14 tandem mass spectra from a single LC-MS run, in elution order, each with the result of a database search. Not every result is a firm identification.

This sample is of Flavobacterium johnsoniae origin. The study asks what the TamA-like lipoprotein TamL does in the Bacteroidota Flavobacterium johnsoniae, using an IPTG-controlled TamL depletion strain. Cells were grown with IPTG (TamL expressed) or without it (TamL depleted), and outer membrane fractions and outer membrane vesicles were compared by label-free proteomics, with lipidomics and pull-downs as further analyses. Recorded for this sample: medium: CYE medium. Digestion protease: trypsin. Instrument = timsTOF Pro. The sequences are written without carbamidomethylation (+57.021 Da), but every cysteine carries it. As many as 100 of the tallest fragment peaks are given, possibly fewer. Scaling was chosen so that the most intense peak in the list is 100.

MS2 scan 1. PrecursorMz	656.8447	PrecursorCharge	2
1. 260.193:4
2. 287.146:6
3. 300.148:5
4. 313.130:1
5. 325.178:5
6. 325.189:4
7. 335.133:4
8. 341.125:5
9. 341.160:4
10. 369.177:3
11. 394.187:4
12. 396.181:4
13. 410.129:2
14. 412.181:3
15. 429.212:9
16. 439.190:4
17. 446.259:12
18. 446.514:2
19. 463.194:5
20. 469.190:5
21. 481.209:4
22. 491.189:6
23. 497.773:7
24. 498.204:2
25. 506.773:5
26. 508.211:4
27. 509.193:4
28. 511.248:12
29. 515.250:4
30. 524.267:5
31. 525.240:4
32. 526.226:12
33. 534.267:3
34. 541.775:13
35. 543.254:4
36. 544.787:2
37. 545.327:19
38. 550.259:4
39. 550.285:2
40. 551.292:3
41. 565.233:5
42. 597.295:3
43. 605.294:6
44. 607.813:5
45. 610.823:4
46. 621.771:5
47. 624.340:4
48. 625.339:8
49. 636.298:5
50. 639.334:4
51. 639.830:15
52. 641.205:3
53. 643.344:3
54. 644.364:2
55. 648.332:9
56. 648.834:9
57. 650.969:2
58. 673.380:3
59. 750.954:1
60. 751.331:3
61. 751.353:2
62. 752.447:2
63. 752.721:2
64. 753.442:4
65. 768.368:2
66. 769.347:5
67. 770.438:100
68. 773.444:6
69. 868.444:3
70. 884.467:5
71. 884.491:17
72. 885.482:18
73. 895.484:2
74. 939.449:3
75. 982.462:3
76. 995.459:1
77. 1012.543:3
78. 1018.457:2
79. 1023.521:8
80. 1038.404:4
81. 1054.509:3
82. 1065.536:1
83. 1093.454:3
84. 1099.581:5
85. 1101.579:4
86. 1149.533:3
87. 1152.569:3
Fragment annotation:
260.193 → y2
446.259 → y4
545.327 → y5
673.380 → y6
770.438 → y7
884.491 → y8
1012.543 → y9
506.773 → y9++
1099.581 → y10
550.285 → y10++
429.212 → b5
543.254 → b6
768.368 → b8
982.462 → b10
497.773 → y9-H2O++
541.775 → y10-NH3++
412.181 → b5-NH3
525.240 → b6-H2O
526.226 → b6-NH3
751.331 → b8-NH3
1149.533 → b12-NH3
648.332 → precursor-NH3++
325.189 → internal PQV
511.248 → internal PQVDA
648.834 → precursor-NH3++ isotope
Peptide matches: {"GGVSQNPQVDALK": "99%"}

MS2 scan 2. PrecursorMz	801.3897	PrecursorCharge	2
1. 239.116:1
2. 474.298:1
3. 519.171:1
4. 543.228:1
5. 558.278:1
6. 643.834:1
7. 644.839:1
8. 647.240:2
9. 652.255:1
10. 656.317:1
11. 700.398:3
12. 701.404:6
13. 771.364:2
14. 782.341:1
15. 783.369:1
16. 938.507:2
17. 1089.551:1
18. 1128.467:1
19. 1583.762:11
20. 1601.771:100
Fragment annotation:
474.298 → y4
700.398 → y6
938.507 → y8
643.834 → y11++
1128.467 → b11
647.240 → b7-NH3
1601.771 → precursor
Peptide matches: {"GGSNYGQHTPEVVTR": "85%"}

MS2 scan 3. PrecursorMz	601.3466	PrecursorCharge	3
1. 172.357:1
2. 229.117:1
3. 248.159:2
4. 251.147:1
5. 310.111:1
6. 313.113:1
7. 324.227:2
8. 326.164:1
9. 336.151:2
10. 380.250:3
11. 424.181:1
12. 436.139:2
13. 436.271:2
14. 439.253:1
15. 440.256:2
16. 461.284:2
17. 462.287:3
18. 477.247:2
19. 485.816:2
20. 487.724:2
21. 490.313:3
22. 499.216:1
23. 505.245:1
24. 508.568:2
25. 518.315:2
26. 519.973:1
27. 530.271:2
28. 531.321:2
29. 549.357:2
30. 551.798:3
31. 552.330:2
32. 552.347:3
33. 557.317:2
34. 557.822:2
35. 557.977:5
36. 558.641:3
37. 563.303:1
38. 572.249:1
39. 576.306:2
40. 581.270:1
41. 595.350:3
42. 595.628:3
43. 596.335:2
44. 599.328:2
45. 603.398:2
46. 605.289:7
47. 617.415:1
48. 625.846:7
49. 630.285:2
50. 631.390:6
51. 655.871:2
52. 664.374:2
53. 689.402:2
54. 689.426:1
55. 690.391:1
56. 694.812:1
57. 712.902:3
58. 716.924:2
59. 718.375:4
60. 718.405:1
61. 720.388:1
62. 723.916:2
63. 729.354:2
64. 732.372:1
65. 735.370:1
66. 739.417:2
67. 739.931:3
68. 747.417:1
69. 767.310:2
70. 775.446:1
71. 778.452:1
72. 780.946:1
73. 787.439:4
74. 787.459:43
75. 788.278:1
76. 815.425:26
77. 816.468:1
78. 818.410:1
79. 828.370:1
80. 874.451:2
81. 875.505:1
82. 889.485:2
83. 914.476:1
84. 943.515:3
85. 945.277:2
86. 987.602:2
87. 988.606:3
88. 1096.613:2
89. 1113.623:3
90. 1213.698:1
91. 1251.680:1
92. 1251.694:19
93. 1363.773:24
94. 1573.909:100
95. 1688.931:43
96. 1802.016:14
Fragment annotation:
248.159 → y2
605.289 → y5
718.375 → y6
815.425 → y7
943.515 → y8
1113.623 → y10
557.317 → y10++
625.846 → y11++
1363.773 → y12
1573.909 → y14
787.459 → y14++
1688.931 → y15
229.117 → b2
439.253 → b4
552.347 → b5
689.402 → b6
987.602 → b9
1096.613 → y10-NH3
778.452 → y14-H2O++
595.350 → precursor-H2O+++
1802.016 → precursor
324.227 → internal PLL
461.284 → internal PLLH
631.390 → internal PLLHGI
557.822 → y10++ isotope
Peptide matches: {"IDPLLHGIKPIENNTK": "99%"}

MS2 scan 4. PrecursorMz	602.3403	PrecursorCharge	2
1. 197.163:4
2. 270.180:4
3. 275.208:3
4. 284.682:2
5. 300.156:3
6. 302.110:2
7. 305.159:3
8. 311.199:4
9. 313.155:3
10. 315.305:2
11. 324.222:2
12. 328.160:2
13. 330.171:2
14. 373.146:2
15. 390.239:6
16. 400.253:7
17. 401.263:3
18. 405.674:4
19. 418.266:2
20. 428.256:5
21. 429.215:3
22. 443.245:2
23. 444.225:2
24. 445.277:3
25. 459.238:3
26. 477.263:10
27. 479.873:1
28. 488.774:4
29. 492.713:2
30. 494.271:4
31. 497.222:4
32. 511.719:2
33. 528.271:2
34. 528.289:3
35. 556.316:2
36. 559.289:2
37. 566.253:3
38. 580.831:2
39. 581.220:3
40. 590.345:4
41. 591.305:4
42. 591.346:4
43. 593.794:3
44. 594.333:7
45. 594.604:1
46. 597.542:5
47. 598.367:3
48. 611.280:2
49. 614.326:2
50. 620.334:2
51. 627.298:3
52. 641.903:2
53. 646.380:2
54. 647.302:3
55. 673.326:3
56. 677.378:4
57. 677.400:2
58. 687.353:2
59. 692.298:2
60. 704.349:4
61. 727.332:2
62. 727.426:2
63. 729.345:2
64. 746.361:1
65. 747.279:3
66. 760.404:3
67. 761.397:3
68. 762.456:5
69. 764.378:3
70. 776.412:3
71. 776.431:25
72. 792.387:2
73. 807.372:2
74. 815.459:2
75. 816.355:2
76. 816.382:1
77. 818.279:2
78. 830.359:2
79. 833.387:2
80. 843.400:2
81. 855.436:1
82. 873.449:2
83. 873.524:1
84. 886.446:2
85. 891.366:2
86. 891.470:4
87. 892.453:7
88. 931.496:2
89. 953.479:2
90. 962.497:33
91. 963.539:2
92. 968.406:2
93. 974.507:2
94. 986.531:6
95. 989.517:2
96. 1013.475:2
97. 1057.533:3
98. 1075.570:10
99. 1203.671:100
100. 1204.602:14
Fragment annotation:
390.239 → y4
477.263 → y5
590.345 → y6
776.431 → y7
891.470 → y8
962.497 → y9
1075.570 → y10
428.256 → b4
614.326 → b5
727.426 → b6
443.245 → b8++
986.531 → b9
873.449 → y8-H2O
400.253 → a4
1203.671 → precursor
300.156 → internal IAD
Peptide matches: {"KIADWLSATAK": "99%"}

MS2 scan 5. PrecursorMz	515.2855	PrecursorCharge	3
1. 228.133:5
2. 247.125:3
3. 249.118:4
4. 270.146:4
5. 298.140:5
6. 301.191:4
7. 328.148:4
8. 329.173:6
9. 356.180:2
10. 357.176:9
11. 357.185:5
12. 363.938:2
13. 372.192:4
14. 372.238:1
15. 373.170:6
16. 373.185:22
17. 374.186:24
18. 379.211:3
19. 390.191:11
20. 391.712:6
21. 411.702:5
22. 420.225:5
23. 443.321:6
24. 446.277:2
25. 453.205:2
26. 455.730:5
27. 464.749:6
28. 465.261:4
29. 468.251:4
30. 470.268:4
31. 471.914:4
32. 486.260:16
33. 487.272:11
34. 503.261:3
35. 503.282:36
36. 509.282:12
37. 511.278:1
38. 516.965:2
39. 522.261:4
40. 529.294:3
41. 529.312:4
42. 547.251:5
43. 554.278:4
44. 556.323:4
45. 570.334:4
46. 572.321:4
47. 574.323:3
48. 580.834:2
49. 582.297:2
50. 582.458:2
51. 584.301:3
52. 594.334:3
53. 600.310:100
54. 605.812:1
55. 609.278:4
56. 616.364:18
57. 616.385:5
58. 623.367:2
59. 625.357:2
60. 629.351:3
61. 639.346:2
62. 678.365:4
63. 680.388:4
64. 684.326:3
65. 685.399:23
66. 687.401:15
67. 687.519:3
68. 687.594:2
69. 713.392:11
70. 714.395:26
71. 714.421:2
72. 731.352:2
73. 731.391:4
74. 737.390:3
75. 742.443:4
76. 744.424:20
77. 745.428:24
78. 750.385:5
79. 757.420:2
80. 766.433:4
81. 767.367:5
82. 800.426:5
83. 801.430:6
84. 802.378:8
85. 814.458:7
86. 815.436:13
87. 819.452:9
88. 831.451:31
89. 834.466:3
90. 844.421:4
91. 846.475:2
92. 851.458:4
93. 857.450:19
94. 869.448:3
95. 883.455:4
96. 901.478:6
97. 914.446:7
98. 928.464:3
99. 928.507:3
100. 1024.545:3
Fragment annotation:
390.191 → y3
503.282 → y4
616.364 → y5
687.401 → y6
744.424 → y7
831.451 → y8
373.185 → b3
486.260 → b4
600.310 → b5
713.392 → b6
800.426 → b7
857.450 → b8
464.749 → b9++
372.192 → y3-H2O
373.170 → y3-NH3
468.251 → b4-H2O
582.297 → b5-H2O
391.712 → b7-H2O++
420.225 → b8-H2O++
1024.545 → b10-NH3
685.399 → a6
509.282 → precursor-H2O+++
228.133 → internal LN
357.176 → internal IQD
Peptide matches: {"RTDLNLSGALIQDK": "99%"}

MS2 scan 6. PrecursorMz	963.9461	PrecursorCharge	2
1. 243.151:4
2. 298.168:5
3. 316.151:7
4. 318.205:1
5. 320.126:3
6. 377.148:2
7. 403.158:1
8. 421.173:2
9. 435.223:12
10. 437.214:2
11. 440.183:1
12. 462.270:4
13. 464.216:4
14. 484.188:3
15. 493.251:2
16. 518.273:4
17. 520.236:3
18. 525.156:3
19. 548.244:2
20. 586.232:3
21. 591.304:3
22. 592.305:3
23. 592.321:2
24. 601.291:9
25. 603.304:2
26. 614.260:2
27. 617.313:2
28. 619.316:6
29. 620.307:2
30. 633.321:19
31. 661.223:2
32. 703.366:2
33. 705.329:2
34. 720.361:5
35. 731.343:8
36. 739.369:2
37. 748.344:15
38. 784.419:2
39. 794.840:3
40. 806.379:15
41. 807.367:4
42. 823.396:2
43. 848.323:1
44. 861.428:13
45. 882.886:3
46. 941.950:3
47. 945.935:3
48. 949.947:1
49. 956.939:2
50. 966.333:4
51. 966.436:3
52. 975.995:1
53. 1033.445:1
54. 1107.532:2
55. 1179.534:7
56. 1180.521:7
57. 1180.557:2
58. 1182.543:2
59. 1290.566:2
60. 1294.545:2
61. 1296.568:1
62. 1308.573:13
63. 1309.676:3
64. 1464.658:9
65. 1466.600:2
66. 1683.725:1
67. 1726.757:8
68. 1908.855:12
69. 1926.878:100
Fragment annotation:
633.321 → y6
861.428 → y8
1308.573 → y12
1464.658 → y14
806.379 → y15++
1726.757 → y16
316.151 → b3
520.236 → b5
619.316 → b6
748.344 → b7
1179.534 → b11
1294.545 → b12
1466.600 → b14
1290.566 → y12-H2O
601.291 → b6-H2O
720.361 → a7
1926.878 → precursor
320.126 → internal DFG
Peptide matches: {"TVDFGVEGCTLDN(deam)GNTVK": "80%", "TVDFGVEGCTLDNGN(deam)TVK": "10%"}

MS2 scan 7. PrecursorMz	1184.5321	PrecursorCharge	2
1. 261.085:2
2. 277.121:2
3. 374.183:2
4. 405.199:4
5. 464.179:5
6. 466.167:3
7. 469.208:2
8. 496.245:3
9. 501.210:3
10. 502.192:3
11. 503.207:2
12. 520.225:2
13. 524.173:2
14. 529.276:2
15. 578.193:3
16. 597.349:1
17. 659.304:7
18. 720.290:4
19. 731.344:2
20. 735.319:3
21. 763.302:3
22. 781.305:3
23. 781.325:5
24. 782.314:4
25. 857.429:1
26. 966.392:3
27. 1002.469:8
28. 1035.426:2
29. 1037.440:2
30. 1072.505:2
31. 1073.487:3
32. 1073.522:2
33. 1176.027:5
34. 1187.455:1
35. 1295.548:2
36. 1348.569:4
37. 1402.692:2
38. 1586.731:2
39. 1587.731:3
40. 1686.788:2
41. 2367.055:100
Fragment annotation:
496.245 → y4
659.304 → y5
1002.469 → y9
1073.487 → y10
1587.731 → y15
1686.788 → y16
464.179 → b4
781.325 → b7
966.392 → b9
1295.548 → b12
578.193 → b5-NH3
763.302 → b7-H2O
1035.426 → b10-H2O
1348.569 → b13-H2O
1176.027 → precursor-NH3++
Peptide matches: {"ADYNMSVGQSELASGQAYYN(deam)AK": "80%"}

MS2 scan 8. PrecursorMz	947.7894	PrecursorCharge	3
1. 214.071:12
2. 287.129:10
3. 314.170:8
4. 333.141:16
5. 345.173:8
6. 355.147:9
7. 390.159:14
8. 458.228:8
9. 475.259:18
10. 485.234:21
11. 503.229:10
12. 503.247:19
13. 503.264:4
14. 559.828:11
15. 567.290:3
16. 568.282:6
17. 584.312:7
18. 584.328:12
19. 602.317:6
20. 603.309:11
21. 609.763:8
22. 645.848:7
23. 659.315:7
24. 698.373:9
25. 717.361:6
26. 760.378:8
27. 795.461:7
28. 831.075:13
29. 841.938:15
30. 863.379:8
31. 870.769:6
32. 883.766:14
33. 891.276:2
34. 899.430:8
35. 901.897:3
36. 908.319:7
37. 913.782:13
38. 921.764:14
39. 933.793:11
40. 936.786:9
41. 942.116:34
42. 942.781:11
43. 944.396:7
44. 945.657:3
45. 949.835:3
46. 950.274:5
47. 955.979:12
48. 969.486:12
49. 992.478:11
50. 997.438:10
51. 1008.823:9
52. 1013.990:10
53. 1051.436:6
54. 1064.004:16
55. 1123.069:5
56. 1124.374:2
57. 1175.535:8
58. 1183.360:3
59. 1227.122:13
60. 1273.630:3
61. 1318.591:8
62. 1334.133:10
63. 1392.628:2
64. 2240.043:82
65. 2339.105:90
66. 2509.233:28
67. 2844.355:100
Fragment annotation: nothing assigned
Peptide matches: no peptide assigned

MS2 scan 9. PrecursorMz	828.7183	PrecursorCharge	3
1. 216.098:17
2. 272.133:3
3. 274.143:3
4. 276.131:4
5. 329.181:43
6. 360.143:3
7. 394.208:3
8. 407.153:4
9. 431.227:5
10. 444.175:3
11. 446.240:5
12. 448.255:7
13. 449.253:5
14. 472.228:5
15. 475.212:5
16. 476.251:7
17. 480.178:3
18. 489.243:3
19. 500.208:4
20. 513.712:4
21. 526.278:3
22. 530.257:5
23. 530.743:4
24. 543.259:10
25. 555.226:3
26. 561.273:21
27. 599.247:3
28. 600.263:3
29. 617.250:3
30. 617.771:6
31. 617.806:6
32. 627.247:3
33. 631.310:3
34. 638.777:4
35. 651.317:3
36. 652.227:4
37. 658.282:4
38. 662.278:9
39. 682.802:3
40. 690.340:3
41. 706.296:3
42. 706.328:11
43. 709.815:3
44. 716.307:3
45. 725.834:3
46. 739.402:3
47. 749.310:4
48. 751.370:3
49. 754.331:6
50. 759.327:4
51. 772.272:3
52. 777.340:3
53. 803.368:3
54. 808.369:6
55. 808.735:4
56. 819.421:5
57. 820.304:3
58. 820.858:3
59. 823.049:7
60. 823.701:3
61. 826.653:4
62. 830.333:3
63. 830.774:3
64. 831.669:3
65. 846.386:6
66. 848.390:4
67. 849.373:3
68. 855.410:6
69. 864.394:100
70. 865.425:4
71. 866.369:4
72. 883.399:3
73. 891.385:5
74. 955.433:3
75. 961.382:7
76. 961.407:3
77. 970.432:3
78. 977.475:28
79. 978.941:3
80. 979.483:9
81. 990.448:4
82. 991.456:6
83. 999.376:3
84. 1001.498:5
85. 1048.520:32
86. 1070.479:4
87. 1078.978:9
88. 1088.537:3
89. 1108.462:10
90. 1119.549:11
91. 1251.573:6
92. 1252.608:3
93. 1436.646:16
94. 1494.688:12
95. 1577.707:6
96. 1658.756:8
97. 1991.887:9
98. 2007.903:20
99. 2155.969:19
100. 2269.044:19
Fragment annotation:
472.228 → y4
543.259 → y5
272.133 → y5++
706.328 → y6
864.394 → y8
977.475 → y9
489.243 → y9++
1048.520 → y10
1119.549 → y11
1494.688 → y15
2155.969 → y21
2269.044 → y22
216.098 → b2
329.181 → b3
476.251 → b4
777.340 → b7
891.385 → b8
990.448 → b9
1251.573 → b12
1436.646 → b14
846.386 → y8-H2O
1991.887 → y20-NH3
530.257 → b5-NH3
759.327 → b7-H2O
448.255 → a4
823.049 → precursor-NH3+++
444.175 → internal DDNV
446.240 → internal NIFA
Peptide matches: {"TNIFADDNVSSSNAALGTYAS(-h2o)NNR": "75%", "TNIFADDNVSSSNAALGT(-h2o)YASNNR": "5%"}

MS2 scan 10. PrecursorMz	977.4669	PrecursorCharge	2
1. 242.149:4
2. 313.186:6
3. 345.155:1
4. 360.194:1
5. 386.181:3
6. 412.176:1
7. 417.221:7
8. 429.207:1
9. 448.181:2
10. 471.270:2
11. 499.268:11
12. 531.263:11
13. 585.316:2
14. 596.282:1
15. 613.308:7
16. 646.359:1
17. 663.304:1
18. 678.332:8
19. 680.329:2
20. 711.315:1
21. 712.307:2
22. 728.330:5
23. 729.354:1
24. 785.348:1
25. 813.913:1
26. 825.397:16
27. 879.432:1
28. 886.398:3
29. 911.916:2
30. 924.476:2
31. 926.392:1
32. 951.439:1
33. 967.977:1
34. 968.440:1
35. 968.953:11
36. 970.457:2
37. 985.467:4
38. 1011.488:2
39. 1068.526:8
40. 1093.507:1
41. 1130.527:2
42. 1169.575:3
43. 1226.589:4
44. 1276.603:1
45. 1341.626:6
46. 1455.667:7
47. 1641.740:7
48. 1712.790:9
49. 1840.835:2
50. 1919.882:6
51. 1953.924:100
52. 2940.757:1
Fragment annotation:
360.194 → y3
417.221 → y4
531.263 → y5
678.332 → y6
825.397 → y7
924.476 → y8
1011.488 → y9
1068.526 → y10
1169.575 → y11
1226.589 → y12
1341.626 → y13
1455.667 → y14
1641.740 → y15
1712.790 → y16
1840.835 → y17
242.149 → b2
313.186 → b3
499.268 → b4
613.308 → b5
728.330 → b6
785.348 → b7
886.398 → b8
1276.603 → b12
911.916 → y17-H2O++
596.282 → b5-NH3
711.315 → b6-NH3
926.392 → b9-NH3
471.270 → a4
585.316 → a5
968.440 → precursor-H2O++
968.953 → precursor-NH3++
1953.924 → precursor
386.181 → internal QAW
Peptide matches: {"IQAWNN(deam)GTGSVFFNGANR": "99%"}

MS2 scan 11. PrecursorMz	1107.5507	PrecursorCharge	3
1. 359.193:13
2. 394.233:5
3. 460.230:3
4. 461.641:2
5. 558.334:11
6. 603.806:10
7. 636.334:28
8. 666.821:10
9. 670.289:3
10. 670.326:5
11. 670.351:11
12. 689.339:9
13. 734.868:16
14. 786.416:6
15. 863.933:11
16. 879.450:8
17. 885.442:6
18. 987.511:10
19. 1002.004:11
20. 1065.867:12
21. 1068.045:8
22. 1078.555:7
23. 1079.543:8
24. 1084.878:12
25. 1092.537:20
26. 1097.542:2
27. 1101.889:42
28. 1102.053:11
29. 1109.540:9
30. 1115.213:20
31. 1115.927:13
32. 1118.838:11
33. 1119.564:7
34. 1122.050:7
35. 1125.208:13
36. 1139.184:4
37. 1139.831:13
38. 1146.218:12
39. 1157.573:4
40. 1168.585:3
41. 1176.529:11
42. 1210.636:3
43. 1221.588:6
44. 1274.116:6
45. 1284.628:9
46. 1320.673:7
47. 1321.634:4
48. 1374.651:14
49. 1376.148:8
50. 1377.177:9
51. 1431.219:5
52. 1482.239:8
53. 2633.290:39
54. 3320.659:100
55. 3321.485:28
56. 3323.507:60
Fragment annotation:
636.334 → y6
879.450 → y9
1078.555 → y11
603.806 → y12++
1321.634 → y13
734.868 → y14++
2633.290 → y25
1374.651 → y26++
1431.219 → y27++
359.193 → b4
1109.540 → y21-H2O++
670.351 → b7-H2O
1168.585 → b12-H2O
1101.889 → precursor-NH3+++
Peptide matches: {"ATSVTIDPSNVTPEQLAQFN(deam)QAQSGVSSSLSR": "35%", "ATSVTIDPSNVTPEQLAQ(deam)FNQAQSGVSSSLSR": "20%", "ATSVTIDPSNVTPEQ(deam)LAQFNQAQSGVSSSLSR": "15%", "ATSVTIDPSNVTPEQLAQFNQ(deam)AQSGVSSSLSR": "5%"}

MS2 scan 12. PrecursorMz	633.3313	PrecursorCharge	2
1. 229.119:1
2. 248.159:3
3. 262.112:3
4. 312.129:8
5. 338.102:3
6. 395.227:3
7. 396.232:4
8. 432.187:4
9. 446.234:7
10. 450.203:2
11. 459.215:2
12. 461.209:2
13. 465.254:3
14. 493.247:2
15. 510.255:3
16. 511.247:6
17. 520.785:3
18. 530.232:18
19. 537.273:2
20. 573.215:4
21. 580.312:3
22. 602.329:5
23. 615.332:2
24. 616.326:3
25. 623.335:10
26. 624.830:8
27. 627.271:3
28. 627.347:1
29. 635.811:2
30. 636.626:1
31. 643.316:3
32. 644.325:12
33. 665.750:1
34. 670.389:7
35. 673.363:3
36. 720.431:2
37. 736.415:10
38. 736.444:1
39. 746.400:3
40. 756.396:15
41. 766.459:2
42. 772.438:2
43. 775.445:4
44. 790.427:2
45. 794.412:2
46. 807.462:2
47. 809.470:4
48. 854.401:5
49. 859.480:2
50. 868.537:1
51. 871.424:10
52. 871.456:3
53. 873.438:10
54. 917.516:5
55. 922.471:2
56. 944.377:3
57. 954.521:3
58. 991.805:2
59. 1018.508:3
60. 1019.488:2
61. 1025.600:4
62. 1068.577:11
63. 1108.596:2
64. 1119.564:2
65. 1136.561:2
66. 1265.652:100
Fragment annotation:
248.159 → y2
395.227 → y3
510.255 → y4
623.335 → y5
736.415 → y6
807.462 → y7
954.521 → y8
1068.577 → y9
312.129 → b3
530.232 → b5
643.316 → b6
756.396 → b7
871.424 → b8
1018.508 → b9
790.427 → y7-NH3
1119.564 → y10-H2O
854.401 → b8-NH3
1265.652 → precursor
446.234 → internal NFAI
Peptide matches: {"QS(-h2o)NFAILDFTK": "90%"}

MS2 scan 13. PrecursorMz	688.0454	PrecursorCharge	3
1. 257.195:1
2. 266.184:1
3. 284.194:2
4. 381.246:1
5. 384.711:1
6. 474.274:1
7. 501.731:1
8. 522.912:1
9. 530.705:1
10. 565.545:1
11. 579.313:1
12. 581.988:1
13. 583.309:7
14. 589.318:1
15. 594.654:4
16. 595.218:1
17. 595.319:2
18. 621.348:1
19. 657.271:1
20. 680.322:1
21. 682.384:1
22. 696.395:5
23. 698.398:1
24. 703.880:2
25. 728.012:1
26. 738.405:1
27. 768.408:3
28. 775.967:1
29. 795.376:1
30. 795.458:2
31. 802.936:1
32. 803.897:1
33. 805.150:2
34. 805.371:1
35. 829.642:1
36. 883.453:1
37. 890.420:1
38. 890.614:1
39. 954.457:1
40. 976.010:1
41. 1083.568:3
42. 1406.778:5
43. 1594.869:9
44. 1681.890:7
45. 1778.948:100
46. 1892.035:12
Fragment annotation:
474.274 → y4
621.348 → y5
768.408 → y6
384.711 → y6++
883.453 → y7
1083.568 → y9
1406.778 → y12
703.880 → y12++
1594.869 → y14
1681.890 → y15
1778.948 → y16
1892.035 → y17
284.194 → b3
381.246 → b4
738.405 → y13-H2O++
266.184 → b3-H2O
682.384 → precursor-NH3+++
583.309 → internal PSTSPL
Peptide matches: {"GILPSTSPLIVTDFFGNKR": "99%"}

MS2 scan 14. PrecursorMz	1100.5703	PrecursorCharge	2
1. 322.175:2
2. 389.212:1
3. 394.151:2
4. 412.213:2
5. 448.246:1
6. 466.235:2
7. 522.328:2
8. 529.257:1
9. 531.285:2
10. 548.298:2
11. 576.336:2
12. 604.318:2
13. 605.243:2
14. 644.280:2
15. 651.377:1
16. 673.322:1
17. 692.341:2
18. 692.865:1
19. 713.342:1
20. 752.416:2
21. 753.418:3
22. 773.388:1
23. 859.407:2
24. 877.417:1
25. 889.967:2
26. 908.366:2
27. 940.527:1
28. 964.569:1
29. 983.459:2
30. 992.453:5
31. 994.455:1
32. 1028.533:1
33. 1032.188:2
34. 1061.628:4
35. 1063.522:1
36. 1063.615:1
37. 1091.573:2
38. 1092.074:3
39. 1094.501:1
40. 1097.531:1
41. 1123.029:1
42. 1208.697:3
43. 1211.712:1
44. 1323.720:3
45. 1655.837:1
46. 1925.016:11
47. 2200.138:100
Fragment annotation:
522.328 → y4
651.377 → y5
752.416 → y6
964.569 → y8
1061.628 → y9
1208.697 → y10
1323.720 → y11
1925.016 → y17
389.212 → b3
604.318 → b6
877.417 → b8
992.453 → b9
673.322 → b7-H2O
859.407 → b8-H2O
1091.573 → precursor-H2O++
1092.074 → precursor-NH3++
2200.138 → precursor
Peptide matches: {"FQLGTGSWDFPLVTEYVIK": "99%"}